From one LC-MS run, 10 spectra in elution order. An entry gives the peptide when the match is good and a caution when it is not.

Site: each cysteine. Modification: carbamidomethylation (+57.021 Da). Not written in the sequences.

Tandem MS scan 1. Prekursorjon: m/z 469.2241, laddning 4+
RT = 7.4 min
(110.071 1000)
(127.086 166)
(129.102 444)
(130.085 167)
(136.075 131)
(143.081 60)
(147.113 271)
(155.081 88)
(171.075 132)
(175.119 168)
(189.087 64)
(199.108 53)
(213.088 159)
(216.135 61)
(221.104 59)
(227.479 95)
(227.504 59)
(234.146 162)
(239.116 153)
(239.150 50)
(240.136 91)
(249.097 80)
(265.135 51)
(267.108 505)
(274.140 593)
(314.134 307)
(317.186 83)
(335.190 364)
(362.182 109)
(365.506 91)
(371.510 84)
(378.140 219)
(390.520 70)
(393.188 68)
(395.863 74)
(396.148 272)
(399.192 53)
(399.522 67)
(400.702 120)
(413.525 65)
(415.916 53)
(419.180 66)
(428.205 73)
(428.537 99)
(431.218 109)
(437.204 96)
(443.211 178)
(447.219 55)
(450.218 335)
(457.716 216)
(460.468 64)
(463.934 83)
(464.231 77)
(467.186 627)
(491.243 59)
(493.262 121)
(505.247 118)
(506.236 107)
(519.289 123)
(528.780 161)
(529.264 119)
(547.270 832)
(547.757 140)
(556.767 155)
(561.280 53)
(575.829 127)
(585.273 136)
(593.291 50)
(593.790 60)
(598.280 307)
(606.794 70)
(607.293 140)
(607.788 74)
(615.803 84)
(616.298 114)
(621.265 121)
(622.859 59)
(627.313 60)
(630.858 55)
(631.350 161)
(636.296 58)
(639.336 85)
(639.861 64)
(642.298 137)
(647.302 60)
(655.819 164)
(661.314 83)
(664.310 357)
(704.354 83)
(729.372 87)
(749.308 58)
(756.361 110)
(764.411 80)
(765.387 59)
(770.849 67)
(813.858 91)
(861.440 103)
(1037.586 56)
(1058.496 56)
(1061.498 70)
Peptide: HEEAPGHRPTTNPN[Deamidated]TSK 0.99
Explained intensity: 66%
Taxon: Bos taurus
Interpreted peaks: 110.071 is immonium H, 127.086 is int PG-CO, 129.102 is y1-H2O, 130.085 is y1-NH3, 147.113 is y1, 155.081 is int PG, 171.075 is int TS-H2O, 189.087 is int TS, 199.108 is int PT, 213.088 is int PN[Deamidated], 216.135 is y2-H2O, 234.146 is y2, 239.116 is a2, 249.097 is b2-H2O, 265.135 is y5-H2O^2+, 267.108 is b2, 274.140 is y5^2+, 314.134 is int PN[Deamidated]T, 317.186 is y3-H2O, 335.190 is y3, 371.510 is b10^3+, 378.140 is b3-H2O, 396.148 is b3, 443.211 is b12^3+, 450.218 is y4, 457.716 is b8^2+, 467.186 is b4, 506.236 is b9^2+, 529.264 is y5-H2O, 547.270 is y5, 547.757 is b10-H2O^2+, 556.767 is b10^2+, 598.280 is b11-H2O^2+, 607.293 is b11^2+, 621.265 is b6, 627.313 is y11^2+, 647.302 is y12-NH3^2+, 655.819 is y12^2+, 661.314 is y6, 664.310 is b12^2+, 704.354 is y13^2+

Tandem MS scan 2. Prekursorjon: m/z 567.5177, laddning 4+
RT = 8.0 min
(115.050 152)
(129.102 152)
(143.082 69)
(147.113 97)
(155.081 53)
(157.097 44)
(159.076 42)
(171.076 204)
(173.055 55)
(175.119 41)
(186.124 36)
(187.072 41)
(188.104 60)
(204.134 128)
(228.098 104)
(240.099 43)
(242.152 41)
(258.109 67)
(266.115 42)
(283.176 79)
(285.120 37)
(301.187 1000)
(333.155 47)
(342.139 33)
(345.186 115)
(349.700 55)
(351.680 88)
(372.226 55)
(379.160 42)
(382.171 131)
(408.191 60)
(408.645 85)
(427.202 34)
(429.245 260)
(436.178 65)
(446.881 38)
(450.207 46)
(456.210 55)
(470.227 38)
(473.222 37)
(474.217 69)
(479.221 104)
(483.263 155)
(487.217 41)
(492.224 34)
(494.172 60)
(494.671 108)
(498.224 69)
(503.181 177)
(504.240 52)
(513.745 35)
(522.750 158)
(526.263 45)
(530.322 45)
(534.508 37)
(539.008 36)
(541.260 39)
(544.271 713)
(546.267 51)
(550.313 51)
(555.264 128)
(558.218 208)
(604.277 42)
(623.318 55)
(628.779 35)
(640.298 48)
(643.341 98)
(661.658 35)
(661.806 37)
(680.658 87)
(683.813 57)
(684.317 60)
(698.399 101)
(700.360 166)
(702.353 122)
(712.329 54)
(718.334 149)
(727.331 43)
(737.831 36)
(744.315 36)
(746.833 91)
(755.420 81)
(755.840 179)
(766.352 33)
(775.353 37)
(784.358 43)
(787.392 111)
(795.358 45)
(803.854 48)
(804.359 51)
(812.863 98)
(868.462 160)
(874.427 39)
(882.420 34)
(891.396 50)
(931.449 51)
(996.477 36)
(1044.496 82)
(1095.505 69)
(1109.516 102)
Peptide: GGP[Oxidation]GGP[Oxidation]GPKGDKGEP[Oxidation]GSSGVDGAPGK 0.70
Interpreted peaks: 115.050 is b2, 129.102 is y1-H2O, 143.082 is int GP[Oxidation]-CO, 147.113 is y1, 155.081 is int GP, 157.097 is int GV, 159.076 is int GE-CO, 171.076 is int GP[Oxidation], 173.055 is int GD, 186.124 is y2-H2O, 187.072 is int GE, 204.134 is y2, 228.098 is b3, 240.099 is int P[Oxidation]GS-H2O, 258.109 is int P[Oxidation]GS, 283.176 is y3-H2O, 285.120 is b4, 301.187 is y3, 342.139 is b5, 372.226 is y4, 429.245 is y5, 513.745 is y12-H2O^2+, 522.750 is y12^2+, 526.263 is y6-H2O, 539.008 is y24^4+, 544.271 is y6, 643.341 is y7, 661.658 is y22^3+, 680.658 is y23^3+, 700.360 is y8, 718.334 is y24^3+, 775.353 is b18-H2O^2+, 784.358 is b18^2+, 787.392 is y9, 803.854 is b19-H2O^2+, 804.359 is b19-NH3^2+, 812.863 is b19^2+, 874.427 is y10, 891.396 is b11-H2O, 931.449 is y11, 1044.496 is y12

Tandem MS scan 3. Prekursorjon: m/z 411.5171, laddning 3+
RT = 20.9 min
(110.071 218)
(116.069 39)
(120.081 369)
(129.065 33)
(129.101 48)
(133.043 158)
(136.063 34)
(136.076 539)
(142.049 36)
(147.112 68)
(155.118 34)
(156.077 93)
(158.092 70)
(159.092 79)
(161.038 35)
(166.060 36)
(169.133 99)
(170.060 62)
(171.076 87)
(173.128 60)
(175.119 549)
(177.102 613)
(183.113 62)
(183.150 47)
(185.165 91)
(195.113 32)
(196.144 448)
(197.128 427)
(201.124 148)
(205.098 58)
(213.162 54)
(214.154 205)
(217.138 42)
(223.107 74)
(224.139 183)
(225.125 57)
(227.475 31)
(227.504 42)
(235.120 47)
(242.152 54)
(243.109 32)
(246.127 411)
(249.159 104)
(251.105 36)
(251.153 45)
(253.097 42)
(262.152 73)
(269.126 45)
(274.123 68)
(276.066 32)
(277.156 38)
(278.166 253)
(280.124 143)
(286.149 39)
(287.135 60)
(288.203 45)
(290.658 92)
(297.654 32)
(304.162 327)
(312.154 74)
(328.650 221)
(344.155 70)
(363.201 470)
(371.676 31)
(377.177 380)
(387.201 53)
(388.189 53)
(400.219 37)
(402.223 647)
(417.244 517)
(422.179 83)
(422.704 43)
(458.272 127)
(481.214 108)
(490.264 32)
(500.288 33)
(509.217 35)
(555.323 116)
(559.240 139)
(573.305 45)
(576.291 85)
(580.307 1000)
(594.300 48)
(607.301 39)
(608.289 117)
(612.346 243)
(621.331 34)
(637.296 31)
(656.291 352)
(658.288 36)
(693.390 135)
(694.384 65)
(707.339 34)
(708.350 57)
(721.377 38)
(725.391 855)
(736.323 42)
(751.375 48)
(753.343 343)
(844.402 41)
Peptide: CDLSYLHTSH 0.75
Interpreted peaks: 110.071 is immonium H, 133.043 is a1, 136.076 is immonium Y, 156.077 is y1, 243.109 is y2, 276.066 is b2, 297.654 is y5^2+, 344.155 is y3, 422.704 is y7^2+, 481.214 is y4, 576.291 is y5-H2O, 594.300 is y5, 844.402 is y7

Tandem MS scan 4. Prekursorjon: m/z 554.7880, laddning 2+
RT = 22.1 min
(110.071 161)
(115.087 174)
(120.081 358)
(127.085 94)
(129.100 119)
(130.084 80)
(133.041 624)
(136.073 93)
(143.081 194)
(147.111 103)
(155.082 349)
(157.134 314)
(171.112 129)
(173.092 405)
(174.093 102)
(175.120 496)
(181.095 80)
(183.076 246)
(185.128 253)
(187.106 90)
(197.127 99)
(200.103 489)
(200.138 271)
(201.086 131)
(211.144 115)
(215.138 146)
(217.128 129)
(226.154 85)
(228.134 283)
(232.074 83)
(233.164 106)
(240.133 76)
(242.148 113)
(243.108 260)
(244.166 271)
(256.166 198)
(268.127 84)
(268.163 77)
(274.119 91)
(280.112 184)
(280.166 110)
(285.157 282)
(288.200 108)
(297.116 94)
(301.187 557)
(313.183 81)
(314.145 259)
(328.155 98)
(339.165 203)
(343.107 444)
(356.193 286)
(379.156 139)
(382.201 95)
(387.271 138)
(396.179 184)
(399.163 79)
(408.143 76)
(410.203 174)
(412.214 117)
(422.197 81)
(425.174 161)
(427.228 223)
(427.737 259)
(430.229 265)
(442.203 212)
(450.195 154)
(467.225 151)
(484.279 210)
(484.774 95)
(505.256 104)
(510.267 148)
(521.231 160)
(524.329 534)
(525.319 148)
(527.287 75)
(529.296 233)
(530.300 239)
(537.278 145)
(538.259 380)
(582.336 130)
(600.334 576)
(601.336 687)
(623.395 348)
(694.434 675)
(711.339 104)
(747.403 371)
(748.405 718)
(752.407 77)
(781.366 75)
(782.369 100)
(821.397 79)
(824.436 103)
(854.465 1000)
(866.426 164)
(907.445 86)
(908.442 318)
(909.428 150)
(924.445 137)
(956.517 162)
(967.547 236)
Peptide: ALAAAQ[Ammonia-loss]RCHK 0.35
Interpreted peaks: 110.071 is immonium H, 130.084 is y1-NH3, 147.111 is y1, 157.134 is a2, 185.128 is b2, 256.166 is b3, 711.339 is y5, 782.369 is y6, 924.445 is y8

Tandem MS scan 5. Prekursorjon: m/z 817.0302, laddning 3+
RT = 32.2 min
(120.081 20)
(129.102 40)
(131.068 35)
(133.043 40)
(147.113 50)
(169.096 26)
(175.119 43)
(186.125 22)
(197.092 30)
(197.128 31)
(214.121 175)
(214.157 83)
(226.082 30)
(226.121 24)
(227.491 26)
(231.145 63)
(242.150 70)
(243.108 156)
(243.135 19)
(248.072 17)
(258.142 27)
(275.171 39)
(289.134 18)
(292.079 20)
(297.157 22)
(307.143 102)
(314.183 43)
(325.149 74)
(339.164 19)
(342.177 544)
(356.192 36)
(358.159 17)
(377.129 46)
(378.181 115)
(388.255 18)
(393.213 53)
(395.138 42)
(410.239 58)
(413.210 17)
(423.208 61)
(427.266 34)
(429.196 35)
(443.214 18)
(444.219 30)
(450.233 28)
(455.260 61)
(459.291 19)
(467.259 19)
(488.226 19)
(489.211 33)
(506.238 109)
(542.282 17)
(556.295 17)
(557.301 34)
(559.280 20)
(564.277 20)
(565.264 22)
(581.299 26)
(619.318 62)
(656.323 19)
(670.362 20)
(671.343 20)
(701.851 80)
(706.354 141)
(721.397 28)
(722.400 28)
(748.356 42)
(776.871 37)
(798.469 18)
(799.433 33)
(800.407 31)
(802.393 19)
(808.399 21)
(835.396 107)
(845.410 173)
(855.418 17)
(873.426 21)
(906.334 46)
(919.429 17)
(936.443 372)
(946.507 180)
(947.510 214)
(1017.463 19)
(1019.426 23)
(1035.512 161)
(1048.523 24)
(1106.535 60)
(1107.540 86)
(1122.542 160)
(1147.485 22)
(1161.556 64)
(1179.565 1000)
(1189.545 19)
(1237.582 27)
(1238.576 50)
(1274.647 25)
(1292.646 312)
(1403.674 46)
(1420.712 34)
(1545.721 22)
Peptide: SSHCYN[Deamidated]GVLQLTAGDPPGGSSTSR 0.70
Interpreted peaks: 133.043 is immonium C(cam), 175.119 is y1, 289.134 is y6-NH3^2+, 395.138 is b7-H2O^2+, 423.208 is y9^2+, 450.233 is y4, 748.356 is y8, 845.410 is y9, 906.334 is b8, 1017.463 is y11, 1019.426 is b9, 1147.485 is b10, 1189.545 is y13

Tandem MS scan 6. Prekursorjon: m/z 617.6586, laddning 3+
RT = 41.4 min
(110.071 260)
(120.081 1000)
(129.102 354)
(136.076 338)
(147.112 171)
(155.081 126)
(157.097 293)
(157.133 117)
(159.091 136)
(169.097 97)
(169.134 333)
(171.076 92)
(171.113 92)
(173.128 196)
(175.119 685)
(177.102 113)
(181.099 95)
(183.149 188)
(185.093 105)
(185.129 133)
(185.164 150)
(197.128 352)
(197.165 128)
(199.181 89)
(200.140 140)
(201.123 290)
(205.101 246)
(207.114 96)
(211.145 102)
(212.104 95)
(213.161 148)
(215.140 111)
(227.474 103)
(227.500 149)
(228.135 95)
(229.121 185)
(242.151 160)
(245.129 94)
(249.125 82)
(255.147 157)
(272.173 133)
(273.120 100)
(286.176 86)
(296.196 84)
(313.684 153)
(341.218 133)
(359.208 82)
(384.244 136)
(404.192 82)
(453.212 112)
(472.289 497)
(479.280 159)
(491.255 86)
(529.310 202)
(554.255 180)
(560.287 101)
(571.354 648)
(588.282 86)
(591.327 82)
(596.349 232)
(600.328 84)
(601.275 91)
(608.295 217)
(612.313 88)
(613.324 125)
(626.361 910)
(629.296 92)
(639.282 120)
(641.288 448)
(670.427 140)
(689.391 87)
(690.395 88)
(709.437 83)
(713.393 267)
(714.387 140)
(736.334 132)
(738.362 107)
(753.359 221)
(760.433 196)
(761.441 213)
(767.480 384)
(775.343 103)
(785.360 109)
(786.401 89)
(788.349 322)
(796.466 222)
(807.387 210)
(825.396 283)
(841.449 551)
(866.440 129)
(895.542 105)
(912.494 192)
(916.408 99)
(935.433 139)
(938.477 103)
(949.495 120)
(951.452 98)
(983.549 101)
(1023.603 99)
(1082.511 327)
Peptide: APHN[Deamidated]GFLSLAGASPGPVTR via the M+1 peak 0.90
Explained intensity: 32%
Taxon: Bos taurus
Interpreted peaks: 110.071 is immonium H, 120.081 is immonium F, 169.097 is b2, 175.119 is y1, 228.135 is y4-NH3^2+, 242.151 is int LAG, 313.684 is y6^2+, 404.192 is b8-H2O^2+, 472.289 is y4, 529.310 is y5, 560.287 is b12-H2O^2+, 626.361 is y6, 713.393 is y7, 738.362 is b7, 807.387 is b8-H2O, 825.396 is b8, 841.449 is y9, 912.494 is y10, 938.477 is b9

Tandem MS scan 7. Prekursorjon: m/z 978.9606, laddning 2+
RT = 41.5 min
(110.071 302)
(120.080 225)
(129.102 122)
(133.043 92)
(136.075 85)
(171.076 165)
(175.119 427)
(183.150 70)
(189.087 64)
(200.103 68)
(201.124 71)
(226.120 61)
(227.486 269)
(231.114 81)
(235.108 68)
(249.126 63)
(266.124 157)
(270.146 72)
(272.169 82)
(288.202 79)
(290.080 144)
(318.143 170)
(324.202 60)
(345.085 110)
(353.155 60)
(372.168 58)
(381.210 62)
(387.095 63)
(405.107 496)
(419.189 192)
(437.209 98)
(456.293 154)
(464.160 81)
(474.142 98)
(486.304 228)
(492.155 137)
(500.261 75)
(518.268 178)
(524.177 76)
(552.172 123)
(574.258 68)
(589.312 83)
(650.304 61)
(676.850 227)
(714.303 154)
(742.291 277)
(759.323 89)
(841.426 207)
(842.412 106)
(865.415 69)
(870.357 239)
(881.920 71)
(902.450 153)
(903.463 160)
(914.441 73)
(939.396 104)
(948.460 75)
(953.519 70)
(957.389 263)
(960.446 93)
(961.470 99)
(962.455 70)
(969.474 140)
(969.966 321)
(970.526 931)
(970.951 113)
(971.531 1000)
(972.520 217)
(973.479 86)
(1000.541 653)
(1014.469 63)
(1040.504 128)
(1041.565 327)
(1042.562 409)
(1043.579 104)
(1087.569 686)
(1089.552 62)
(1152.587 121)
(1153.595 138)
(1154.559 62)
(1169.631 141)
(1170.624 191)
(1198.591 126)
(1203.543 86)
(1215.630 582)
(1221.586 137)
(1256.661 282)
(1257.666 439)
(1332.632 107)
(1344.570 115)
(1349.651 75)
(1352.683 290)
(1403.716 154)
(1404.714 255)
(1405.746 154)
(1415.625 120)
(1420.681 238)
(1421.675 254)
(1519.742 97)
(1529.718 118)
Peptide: CN[Ammonia-loss]SFLHQSPSGSSVPTLR 0.70
Interpreted peaks: 110.071 is immonium H, 120.080 is immonium F, 133.043 is a1, 175.119 is y1, 288.202 is y2, 345.085 is b3, 353.155 is int HQS, 464.160 is a4, 474.142 is b4-H2O, 486.304 is y4, 492.155 is b4, 676.850 is y13^2+, 714.303 is a6, 742.291 is b6, 841.426 is y16-H2O^2+, 870.357 is b7, 957.389 is b8, 969.966 is parent-H2O^2+, 1000.541 is y10, 1087.569 is y11, 1198.591 is y12-NH3, 1215.630 is y12, 1352.683 is y13

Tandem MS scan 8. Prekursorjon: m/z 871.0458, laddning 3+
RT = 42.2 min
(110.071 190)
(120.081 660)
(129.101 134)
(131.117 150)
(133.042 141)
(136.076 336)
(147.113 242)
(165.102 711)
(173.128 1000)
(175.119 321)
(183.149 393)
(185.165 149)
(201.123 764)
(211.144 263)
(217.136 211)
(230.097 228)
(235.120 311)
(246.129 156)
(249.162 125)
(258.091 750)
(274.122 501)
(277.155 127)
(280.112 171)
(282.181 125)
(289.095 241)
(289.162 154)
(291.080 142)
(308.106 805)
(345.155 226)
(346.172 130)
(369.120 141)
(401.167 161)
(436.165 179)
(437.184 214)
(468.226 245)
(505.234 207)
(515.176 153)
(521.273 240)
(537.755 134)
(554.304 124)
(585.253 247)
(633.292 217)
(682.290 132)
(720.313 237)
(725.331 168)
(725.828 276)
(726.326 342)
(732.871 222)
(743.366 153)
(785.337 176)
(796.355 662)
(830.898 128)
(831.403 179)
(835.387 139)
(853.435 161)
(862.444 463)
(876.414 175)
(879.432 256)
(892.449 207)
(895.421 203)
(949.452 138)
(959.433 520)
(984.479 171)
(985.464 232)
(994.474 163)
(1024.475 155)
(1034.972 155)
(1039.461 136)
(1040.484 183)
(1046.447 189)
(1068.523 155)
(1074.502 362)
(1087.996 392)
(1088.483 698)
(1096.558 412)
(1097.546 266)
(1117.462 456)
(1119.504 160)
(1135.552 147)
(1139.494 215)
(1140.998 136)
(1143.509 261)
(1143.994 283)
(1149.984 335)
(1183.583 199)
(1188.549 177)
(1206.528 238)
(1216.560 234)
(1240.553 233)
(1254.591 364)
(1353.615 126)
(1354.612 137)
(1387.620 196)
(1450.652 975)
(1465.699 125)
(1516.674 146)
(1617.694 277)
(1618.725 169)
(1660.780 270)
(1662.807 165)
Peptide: FCQPCPCPLPHVANFAESCYR via the M+1 peak 0.99
Explained intensity: 31%
Taxon: Bos taurus
Interpreted peaks: 110.071 is immonium H, 120.081 is immonium F, 133.042 is immonium C(cam), 136.076 is immonium Y, 175.119 is y1, 280.112 is a2, 308.106 is b2, 436.165 is b3, 468.226 is int PCPL, 515.176 is int PCPC, 585.253 is y4, 725.828 is y12^2+, 726.326 is y12^2+ isotope, 785.337 is y6, 830.898 is y14^2+, 831.403 is y14^2+ isotope, 959.433 is y16^2+, 1039.461 is y17^2+, 1046.447 is y8, 1087.996 is y18^2+, 1117.462 is y9, 1143.509 is y19-NH3^2+, 1216.560 is y10, 1353.615 is y11, 1354.612 is y11 isotope, 1450.652 is y12, 1660.780 is y14

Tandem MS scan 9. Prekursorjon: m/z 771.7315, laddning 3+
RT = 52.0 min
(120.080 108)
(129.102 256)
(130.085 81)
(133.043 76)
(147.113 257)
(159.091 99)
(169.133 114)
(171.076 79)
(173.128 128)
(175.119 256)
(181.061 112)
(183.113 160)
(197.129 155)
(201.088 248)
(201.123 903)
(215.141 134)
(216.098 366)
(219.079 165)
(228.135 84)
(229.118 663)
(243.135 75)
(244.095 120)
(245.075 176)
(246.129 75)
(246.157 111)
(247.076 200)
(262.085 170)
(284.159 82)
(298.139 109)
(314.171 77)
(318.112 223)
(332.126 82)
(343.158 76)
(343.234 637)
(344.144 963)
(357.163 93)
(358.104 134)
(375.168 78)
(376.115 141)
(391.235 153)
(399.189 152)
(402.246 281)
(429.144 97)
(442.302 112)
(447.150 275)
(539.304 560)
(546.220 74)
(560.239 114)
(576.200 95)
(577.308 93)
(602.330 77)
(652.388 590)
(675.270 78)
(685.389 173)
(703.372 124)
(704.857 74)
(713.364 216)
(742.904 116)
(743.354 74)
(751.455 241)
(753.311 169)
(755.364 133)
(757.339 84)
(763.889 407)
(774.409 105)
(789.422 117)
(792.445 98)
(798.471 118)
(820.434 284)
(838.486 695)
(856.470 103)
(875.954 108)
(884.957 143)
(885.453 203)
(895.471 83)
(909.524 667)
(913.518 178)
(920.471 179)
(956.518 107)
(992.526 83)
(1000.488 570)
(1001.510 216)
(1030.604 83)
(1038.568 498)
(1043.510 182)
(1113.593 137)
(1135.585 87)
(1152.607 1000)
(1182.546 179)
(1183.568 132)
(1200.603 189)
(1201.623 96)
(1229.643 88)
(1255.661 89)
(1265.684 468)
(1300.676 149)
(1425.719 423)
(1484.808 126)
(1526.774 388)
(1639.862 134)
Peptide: SQN[Deamidated]ASLQVAIADAEQRGELALK 0.55 / DKLDGNELDLSLSDLNEVPVK 0.15
Interpreted peaks (first sequence): 129.102 is y1-H2O, 130.085 is y1-NH3, 147.113 is y1, 216.098 is b2, 742.904 is y14^2+, 792.445 is y15^2+, 856.470 is y16^2+, 956.518 is y18^2+, 1113.593 is y21^2+, 1182.546 is b12-NH3, 1229.643 is y11, 1300.676 is y12, 1484.808 is y14

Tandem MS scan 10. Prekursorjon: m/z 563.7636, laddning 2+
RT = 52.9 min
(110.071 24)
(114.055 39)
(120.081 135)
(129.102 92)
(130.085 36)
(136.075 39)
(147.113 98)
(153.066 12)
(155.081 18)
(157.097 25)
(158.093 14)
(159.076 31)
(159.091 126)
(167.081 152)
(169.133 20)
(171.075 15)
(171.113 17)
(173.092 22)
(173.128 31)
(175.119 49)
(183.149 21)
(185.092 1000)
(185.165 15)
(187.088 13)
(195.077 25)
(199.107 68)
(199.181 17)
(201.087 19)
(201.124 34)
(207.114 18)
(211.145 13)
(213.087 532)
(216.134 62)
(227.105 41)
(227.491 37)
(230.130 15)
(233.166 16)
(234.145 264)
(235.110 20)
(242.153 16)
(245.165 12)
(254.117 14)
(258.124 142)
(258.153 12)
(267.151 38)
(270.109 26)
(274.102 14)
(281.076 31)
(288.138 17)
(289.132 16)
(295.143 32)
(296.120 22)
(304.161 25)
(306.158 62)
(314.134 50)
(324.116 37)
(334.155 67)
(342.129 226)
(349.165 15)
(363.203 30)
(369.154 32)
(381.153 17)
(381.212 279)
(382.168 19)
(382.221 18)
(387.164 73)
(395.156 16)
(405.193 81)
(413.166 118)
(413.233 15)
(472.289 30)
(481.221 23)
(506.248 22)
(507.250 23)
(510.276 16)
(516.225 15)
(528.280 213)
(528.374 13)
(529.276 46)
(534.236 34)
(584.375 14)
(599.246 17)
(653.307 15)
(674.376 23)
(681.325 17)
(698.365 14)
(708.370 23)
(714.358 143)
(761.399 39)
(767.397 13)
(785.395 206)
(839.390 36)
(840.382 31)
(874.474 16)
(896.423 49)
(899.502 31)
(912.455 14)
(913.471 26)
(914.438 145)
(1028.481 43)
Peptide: [Delta:H(2)C(2)]-DAEAWFFSK 0.80
Interpreted peaks: 114.055 is a1, 120.081 is immonium F, 129.102 is y1-H2O, 130.085 is y1-NH3, 147.113 is y1, 159.091 is immonium W, 173.092 is int AE-CO, 185.092 is a2, 195.077 is b2-H2O, 201.087 is int AE, 213.087 is b2, 216.134 is y2-H2O, 230.130 is int AW-CO, 234.145 is y2, 258.124 is int AW, 295.143 is int FF, 306.158 is int WF-CO, 314.134 is a3, 324.116 is b3-H2O, 334.155 is int WF, 342.129 is b3, 363.203 is y3-H2O, 369.154 is int EAW-H2O, 381.212 is y3, 387.164 is int EAW, 395.156 is b4-H2O, 405.193 is int AWF, 413.166 is b4, 481.221 is int WFF, 528.280 is y4, 534.236 is int EAWF, 599.246 is b5, 714.358 is y5, 785.395 is y6, 896.423 is y7-H2O, 914.438 is y7

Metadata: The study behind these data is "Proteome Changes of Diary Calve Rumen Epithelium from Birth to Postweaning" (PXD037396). The sample material stems from Bos taurus. The study follows how the rumen epithelium of dairy calves changes in protein make-up from birth to after weaning. Male Holstein calves were sampled at day 0, 30, 60 and 90 of age, five per age. Their rumen epithelium was profiled by label-free shotgun proteomics. The sample: strain: Holstein; material: rumen epithelium. Digested with trypsin. Spectra from Q Exactive HF, fragmentation method HCD.